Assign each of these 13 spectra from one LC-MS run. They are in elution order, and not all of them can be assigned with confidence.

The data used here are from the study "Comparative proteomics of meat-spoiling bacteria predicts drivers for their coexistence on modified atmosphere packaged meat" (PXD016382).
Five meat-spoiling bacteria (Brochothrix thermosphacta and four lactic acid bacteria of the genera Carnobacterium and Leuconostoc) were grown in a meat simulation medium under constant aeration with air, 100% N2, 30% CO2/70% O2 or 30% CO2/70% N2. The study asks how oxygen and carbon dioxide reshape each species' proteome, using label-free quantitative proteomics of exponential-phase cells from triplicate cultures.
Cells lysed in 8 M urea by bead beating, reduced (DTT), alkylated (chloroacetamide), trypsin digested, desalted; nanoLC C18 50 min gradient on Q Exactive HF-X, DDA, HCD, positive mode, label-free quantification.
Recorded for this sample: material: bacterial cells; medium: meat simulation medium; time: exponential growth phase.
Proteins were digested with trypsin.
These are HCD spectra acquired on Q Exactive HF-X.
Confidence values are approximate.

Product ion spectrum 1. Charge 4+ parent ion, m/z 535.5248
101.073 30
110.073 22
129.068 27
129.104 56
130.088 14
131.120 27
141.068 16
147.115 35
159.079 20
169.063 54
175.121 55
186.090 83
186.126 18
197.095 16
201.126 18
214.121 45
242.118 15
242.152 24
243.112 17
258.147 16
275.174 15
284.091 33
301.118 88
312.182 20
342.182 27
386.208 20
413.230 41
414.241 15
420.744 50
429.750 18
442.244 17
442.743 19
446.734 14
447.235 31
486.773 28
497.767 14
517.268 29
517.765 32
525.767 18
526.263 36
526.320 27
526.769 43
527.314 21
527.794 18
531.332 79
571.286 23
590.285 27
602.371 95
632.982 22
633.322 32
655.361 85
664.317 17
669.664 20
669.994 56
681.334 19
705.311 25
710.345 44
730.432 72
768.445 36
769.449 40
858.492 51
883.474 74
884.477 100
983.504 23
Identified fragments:
  101.073 Q immonium
  110.073 H immonium
  129.104 y1-H2O
  130.088 y1-NH3
  147.115 y1
  242.152 b2
  258.147 y2-NH3
  275.174 y2
  386.208 y3-H2O
  571.286 y15(3+)
  590.285 y5
  632.982 y17(3+)
  681.334 y12(2+)
  705.311 y6
Assignment: LQNAHNVASKLEQDGEEQK with an M+1 precursor - 85%
Formula: C88H144N28O34
Monoisotopic mass: 2137.0400 Da
Residues the ladder does not order: L1-Q2, N3-A4, H5-V7, A8-Q13, G15-E17

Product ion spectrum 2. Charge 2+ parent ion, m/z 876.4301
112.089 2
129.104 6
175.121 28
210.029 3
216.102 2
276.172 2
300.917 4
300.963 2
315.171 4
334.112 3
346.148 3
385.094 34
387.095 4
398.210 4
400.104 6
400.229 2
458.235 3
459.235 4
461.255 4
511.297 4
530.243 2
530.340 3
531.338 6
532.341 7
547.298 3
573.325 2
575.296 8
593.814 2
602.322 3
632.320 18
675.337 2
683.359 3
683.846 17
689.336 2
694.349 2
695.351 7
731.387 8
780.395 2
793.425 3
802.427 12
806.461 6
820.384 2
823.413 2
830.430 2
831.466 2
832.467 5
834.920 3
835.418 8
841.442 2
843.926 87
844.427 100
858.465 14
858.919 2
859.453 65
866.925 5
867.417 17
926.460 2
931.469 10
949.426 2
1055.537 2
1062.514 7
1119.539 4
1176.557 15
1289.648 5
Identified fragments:
  112.089 R-NH3 immonium
  175.121 y1
  276.172 y2
  315.171 b3
  334.112 int(GEM[Oxidation])
  398.210 b4-CH4SO
  461.255 y4
  511.297 b5-CH4SO
  547.298 a5
  575.296 b5
  632.320 y6
  689.336 b6
  731.387 y7
  802.427 y8
  820.384 b7
  843.926 parent-CH4SO(2+)
  844.427 parent-CH4SO(2+) 13C
  866.925 parent-H2O(2+)
  867.417 parent-NH3(2+)
  931.469 y9
  949.426 b8
  1055.537 b10-CH4SO
  1062.514 y10
  1119.539 b10
  1176.557 b11
  1289.648 y12
Assignment: KGEM[Oxidation]INMEAVGNGQTR with an M+1 precursor - 99%
Formula: C69H119N23O26S2
Monoisotopic mass: 1749.8138 Da
Organism: Leuconostoc gelidum
Residues the ladder does not order: K1-E3, G13-Q14

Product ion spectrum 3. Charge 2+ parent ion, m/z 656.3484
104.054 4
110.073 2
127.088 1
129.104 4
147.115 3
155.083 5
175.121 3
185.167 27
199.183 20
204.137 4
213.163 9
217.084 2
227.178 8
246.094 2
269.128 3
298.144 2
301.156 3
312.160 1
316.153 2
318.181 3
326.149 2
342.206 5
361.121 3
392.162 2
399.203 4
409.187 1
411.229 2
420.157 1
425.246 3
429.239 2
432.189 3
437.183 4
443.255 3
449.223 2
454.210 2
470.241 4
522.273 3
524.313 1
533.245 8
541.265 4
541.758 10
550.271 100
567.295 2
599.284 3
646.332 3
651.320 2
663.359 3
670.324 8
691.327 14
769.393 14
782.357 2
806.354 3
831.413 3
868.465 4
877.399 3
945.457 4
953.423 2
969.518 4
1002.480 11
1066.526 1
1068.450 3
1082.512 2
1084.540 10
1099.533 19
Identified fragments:
  104.054 M immonium
  127.088 int(PG-CO)
  129.104 y1-H2O
  147.115 y1
  155.083 int(PG)
  185.167 a2
  204.137 y2
  213.163 b2
  269.128 int(PGN)
  301.156 y3
  326.149 int(PGNG)
  454.210 int(PGNGQ)
  533.245 y5
  541.265 y11-H2O(2+)
  541.758 y11-NH3(2+)
  550.271 y11(2+)
  567.295 int(PGNGQI)
  646.332 y6
  831.413 y8
  945.457 y9
  1002.480 y10
  1082.512 y11-NH3
  1099.533 y11
Assignment: LVPGNGQITMN[Ammonia-loss]GK - 45%

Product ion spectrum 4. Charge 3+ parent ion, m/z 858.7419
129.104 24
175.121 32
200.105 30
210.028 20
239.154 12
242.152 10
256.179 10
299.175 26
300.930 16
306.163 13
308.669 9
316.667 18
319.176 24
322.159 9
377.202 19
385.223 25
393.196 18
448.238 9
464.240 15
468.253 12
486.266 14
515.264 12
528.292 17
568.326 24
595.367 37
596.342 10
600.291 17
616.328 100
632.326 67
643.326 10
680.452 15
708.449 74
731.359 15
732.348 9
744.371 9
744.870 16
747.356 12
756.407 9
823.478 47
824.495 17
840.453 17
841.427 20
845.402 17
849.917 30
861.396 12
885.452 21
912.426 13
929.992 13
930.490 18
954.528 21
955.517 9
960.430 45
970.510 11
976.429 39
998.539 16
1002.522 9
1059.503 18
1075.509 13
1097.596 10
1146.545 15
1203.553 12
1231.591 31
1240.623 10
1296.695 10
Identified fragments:
  175.121 y1
  239.154 b2-NH3
  256.179 b2
  306.163 y2
  308.669 y6(2+)
  377.202 y3
  385.223 b3
  448.238 y4
  595.367 b5
  616.328 y6
  680.452 a6
  708.449 b6
  731.359 y7
  823.478 b7
  845.402 y8
  912.426 b17-H2O(2+)
  960.430 y9
  970.510 b8
  1059.503 y10
  1146.545 y11
  1203.553 y12
Assignment: VREPLIDM[Oxidation]NGNNGSVDNDPAAAMR with an M+2 precursor - 55% or VREPLIDMN[Deamidated]GNNGSVDNDPAAAM[Oxidation]R with an M+1 precursor - 25% or VREPLIDMNGN[Deamidated]NGSVDNDPAAAM[Oxidation]R with an M+1 precursor - 10% or VREPLIDMNGNN[Deamidated]GSVDNDPAAAM[Oxidation]R with an M+1 precursor - 5%

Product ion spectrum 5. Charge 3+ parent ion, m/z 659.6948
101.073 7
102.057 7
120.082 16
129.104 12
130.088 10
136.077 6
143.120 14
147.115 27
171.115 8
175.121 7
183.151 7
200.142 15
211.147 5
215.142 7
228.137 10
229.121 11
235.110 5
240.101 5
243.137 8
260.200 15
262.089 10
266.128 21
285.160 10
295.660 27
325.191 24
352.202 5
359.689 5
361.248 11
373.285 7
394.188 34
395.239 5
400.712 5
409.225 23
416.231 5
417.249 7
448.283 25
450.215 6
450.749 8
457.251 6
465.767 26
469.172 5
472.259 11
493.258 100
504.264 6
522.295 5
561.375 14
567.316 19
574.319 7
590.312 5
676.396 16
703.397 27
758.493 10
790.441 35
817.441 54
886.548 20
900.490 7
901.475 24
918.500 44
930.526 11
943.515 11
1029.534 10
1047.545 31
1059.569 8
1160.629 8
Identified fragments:
  101.073 a1
  102.057 E immonium
  129.104 y1-H2O
  130.088 y1-NH3
  147.115 y1
  183.151 int(PL-CO)
  200.142 int(QV-CO)
  211.147 int(PL)
  215.142 int(TL)
  228.137 int(QV)
  229.121 int(DL)
  243.137 int(LE)
  260.200 y2
  266.128 b2
  295.660 b5(2+)
  325.191 int(QVP)
  352.202 b6(2+)
  361.248 y3
  394.188 b3
  400.712 b7-NH3(2+)
  409.225 b7(2+)
  448.283 y4
  450.749 y8-H2O(2+)
  457.251 b8-NH3(2+)
  465.767 b8(2+)
  493.258 b4
  567.316 int(PLNLE)
  590.312 b5
  676.396 y6
  703.397 b6
  790.441 y7
  817.441 b7
  900.490 y8-H2O
  901.475 y8-NH3
  918.500 y8
  930.526 b8
  1029.534 y9-H2O
  1047.545 y9
  1059.569 b9
  1160.629 y10
Assignment: [Carbamidomethyl]-AHQVPLNLEQNDLSTLK - 50% or AH[Carbamidomethyl]QVPLNLEQNDLSTLK - 25%

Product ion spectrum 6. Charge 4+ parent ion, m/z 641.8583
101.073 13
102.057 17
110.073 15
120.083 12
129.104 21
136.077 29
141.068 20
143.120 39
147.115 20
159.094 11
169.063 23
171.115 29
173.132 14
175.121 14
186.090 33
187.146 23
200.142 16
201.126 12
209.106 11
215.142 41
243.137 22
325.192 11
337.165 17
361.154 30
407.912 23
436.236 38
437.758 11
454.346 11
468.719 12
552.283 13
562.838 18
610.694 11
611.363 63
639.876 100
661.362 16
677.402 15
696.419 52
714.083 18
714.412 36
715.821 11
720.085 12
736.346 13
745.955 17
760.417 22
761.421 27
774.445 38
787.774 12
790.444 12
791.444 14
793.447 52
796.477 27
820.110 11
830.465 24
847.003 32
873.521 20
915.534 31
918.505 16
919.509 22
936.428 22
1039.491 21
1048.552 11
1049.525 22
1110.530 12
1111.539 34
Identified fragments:
  101.073 Q immonium
  102.057 E immonium
  110.073 H immonium
  136.077 Y immonium
  169.063 b2-NH3
  175.121 y1
  186.090 b2
  325.192 int(IGPG)
  407.912 y11(3+)
  562.838 y10(2+)
  610.694 y17(3+)
  611.363 y11(2+)
  639.876 y12(2+)
  677.402 y19(3+)
  696.419 y13(2+)
  720.085 y20(3+)
  745.955 y14(2+)
  774.445 y21(3+)
  793.447 y22(3+)
  796.477 y15(2+)
  847.003 y16(2+)
  915.534 y17(2+)
Assignment: ANGYQSLHTTVIGPGGRPLEVQIR with an M+1 precursor - 90%
Formula: C112H183N35O34
Monoisotopic mass: 2562.3667 Da
Residues the ladder does not order: A1-N2, S6-L7, G15-I23

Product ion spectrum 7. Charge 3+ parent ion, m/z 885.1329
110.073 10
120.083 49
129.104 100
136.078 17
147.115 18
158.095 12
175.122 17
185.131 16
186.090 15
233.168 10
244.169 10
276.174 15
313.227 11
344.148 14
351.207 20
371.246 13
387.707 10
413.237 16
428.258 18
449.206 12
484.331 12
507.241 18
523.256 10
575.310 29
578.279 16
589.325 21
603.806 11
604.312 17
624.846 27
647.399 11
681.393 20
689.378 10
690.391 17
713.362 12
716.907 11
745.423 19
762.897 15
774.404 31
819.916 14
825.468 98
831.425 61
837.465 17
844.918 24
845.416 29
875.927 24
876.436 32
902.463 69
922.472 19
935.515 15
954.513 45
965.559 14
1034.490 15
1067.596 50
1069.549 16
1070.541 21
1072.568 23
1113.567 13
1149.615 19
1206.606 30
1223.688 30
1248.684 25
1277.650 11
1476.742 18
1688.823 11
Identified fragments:
  120.083 F immonium
  136.078 Y immonium
  158.095 y1-NH3
  175.122 y1
  185.131 int(IA)
  276.174 int(FK)
  313.227 b3
  387.707 y8(2+)
  428.258 b4
  449.206 int(ADYV)
  507.241 y5
  578.279 y6
  589.325 b10(2+)
  624.846 b11(2+)
  690.391 b6
  774.404 y8
  819.916 b15(2+)
  831.425 y9
  837.465 b7
  844.918 y18(2+)
  845.416 y18(2+) 13C
  902.463 y10
  965.559 b8
  1072.568 y12
  1113.567 y22(2+)
  1206.606 y24(2+)
  1248.684 b11
  1476.742 y16
  1688.823 y18
Assignment: KIADYVFKPN[Deamidated]AEGFGIAGPVAGMSGR - 95%
Formula: C120H185N31O35S
Monoisotopic mass: 2652.3370 Da
Mass error: +15.0 ppm
Organism: Leuconostoc gelidum
Residues the ladder does not order: K1-I2, Y5-V6, P9-N10, E12-F14, P19-V20, G22-G25

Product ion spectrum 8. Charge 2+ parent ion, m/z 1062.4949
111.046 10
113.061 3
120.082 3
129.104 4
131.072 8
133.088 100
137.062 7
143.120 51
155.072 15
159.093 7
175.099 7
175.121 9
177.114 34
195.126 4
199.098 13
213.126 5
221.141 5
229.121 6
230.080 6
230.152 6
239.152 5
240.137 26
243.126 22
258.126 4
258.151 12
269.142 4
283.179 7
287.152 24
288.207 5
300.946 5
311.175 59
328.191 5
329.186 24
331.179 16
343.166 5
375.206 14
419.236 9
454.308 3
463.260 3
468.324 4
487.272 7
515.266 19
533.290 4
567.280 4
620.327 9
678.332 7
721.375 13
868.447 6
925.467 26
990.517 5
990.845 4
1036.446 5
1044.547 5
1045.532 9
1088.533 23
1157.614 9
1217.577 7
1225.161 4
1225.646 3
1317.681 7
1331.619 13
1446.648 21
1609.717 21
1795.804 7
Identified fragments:
  120.082 F immonium
  143.120 a1
  159.093 W immonium
  175.121 y1
  230.080 int(DN)
  230.152 a2
  240.137 b2-H2O
  258.126 int(AW)
  258.151 b2
  288.207 y2
  311.175 b3-H2O
  329.186 b3
  487.272 a4
  515.266 b4
  533.290 y4
  620.327 y5
  678.332 b5
  721.375 y6
  868.447 y7
  925.467 y8
  1036.446 b8
  1088.533 y9
  1217.577 y10
  1331.619 y11
  1446.648 y12
  1609.717 y13
  1795.804 y14
Assignment: [Carbamidomethyl]-ISAWYDNEYGFTSNMIR - 75%

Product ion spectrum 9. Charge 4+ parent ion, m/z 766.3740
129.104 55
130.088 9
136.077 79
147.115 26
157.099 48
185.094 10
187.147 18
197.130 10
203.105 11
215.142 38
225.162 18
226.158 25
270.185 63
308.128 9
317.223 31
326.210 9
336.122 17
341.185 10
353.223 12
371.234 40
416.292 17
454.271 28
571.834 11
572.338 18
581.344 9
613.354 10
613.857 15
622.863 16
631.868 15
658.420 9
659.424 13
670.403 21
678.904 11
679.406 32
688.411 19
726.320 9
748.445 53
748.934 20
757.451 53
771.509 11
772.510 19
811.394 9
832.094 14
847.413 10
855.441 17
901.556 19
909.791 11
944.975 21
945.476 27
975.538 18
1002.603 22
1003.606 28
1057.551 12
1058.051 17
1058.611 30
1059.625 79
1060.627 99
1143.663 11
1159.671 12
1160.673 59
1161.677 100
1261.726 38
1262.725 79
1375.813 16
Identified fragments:
  136.077 Y immonium
  308.128 a3
  336.122 b3
  811.394 y15(2+)
  855.441 y24(3+)
  909.791 y25(3+)
  944.975 y18(2+)
  945.476 y18(2+) 13C
  1057.551 y20(2+)
  1058.051 y20(2+) 13C
Assignment: N[Deamidated]GYYATFMPKPVAGINGSGMHTNMSLFR - 40%

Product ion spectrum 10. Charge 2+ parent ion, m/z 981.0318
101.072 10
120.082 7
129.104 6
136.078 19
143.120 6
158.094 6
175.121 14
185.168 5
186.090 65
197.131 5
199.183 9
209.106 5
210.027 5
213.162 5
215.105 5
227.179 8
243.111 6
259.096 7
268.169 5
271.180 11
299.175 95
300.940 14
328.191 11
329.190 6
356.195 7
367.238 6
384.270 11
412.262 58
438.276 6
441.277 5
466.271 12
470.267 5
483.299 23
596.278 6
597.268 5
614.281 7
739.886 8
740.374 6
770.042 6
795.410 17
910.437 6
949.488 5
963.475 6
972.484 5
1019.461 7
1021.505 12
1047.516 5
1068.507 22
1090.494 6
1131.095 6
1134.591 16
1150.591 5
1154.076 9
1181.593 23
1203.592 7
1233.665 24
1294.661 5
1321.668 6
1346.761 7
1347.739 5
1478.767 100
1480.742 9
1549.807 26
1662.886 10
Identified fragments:
  101.072 a1
  136.078 Y immonium
  158.094 a2
  175.121 y1
  186.090 b2
  199.183 int(II-CO)
  227.179 int(II)
  271.180 a3
  299.175 b3
  412.262 b4
  483.299 b5
  739.886 y13(2+)
  795.410 y6
  910.437 y7
  1068.507 y9
  1181.593 y10
  1478.767 y13
  1549.807 y14
  1662.886 y15
Assignment: [Carbamidomethyl]-AGIIAPSILSADYTNLER - 75%

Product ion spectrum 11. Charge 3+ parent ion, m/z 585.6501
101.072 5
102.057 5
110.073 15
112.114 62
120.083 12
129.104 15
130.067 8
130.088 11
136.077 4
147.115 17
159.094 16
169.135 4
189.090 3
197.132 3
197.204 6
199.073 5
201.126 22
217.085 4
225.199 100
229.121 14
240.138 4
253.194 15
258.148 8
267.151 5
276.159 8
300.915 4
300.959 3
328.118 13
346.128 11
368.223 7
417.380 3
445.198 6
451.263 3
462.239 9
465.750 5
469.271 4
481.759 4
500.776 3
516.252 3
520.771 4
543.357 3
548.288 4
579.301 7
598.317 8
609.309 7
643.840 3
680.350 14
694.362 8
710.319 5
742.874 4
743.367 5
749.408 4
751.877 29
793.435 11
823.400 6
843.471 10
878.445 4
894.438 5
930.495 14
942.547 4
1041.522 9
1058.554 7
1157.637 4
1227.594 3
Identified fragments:
  101.072 Q immonium
  102.057 E immonium
  110.073 H immonium
  112.114 a1
  120.083 F immonium
  129.104 y1-H2O
  130.067 y2-NH3(2+)
  130.088 y1-NH3
  147.115 y1
  159.094 W immonium
  189.090 int(DT-CO)
  199.073 int(DT-H2O)
  201.126 int(ID-CO)
  217.085 int(DT)
  225.199 a2
  229.121 int(ID)
  253.194 b2
  258.148 y2-H2O
  276.159 y2
  328.118 int(DTE-H2O)
  346.128 int(DTE)
  368.223 b3
  445.198 int(DTEV)
  451.263 b4-H2O
  462.239 y3
  465.750 y7(2+)
  469.271 b4
  481.759 b8(2+)
  520.771 y8-H2O(2+)
  598.317 b5
  609.309 y4
  643.840 y10(2+)
  680.350 y5
  694.362 y11(2+)
  742.874 y12-H2O(2+)
  743.367 y12-NH3(2+)
  751.877 y12(2+)
  793.435 y6
  930.495 y7
  1041.522 y8-NH3
  1058.554 y8
  1157.637 y9
Assignment: [Delta:H(2)C(2)]-LIDTEVQHLAFWEK - 80%

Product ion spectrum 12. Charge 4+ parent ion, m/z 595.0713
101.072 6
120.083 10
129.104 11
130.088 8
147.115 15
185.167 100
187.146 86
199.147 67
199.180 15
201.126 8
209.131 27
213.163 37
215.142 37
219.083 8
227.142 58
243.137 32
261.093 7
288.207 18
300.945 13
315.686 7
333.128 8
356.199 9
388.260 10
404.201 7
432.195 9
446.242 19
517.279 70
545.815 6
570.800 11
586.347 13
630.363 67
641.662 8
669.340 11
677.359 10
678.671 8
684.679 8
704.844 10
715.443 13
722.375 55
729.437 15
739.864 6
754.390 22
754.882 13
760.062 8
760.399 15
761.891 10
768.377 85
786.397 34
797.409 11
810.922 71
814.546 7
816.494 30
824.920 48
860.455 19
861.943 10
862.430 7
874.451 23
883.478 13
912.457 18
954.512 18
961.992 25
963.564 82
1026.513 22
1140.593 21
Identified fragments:
  101.072 Q immonium
  129.104 y1-H2O
  130.088 y1-NH3
  147.115 y1
  185.167 a2
  201.126 y2-NH3
  213.163 b2
  315.686 y6(2+)
  446.242 y4
  517.279 y5
  630.363 y6
  729.437 y7
  761.891 y15(2+)
  797.409 y16(2+)
  912.457 y18(2+)
  961.992 y19(2+)
  1026.513 y20(2+)
Assignment: VIIEVTEAAEQTVGGIVLANNAK + a calcium ion in place of two protons (+37.947 Da) (site open) - 90%

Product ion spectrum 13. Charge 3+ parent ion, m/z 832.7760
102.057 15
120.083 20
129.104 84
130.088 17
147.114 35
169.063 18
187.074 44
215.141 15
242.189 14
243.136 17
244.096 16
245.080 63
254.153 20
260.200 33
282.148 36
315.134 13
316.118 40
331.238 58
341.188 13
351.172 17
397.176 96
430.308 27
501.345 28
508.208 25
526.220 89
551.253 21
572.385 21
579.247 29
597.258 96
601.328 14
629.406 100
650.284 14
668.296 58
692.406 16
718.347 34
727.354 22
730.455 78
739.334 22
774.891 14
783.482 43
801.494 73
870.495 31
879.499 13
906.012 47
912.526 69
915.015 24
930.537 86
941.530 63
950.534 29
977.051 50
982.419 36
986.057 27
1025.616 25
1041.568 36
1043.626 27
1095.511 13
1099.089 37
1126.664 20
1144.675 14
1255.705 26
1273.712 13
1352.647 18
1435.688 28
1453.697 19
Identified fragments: nothing assigned
Assignment: unassigned